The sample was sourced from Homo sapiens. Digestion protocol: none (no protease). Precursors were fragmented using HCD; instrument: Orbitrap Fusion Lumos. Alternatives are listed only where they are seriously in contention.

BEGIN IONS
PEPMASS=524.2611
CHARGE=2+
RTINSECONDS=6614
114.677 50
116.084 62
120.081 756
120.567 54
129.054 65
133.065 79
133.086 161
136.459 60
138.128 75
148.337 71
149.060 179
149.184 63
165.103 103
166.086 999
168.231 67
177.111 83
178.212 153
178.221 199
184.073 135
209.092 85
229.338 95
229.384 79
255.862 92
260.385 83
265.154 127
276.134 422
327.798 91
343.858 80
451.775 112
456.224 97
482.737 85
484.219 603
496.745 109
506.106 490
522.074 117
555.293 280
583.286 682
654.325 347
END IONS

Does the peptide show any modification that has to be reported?
Yes, the following: cyclisation to pyroglutamate on the N-terminus.

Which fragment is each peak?
- 166.086: y1+ +F
- 265.154: y2+ +V
- 209.092: b2+ +(pyro)-QP
- 484.219: b4+ +FQ
- 583.286: b5+ +V
- 654.325: b6+ +A
- 456.224: a4+
- 555.293: a5+
- 276.134: internal FQ
- 120.081: immonium F

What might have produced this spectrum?
  (pyro)-QPFQVAEVF (confidence 0.99)

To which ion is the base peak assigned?
m/z 166.086 is labelled y1+, which refers to the last residue (F), charge 1+.

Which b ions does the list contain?
b2, b4, b5 and b6.

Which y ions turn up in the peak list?
y1 and y2.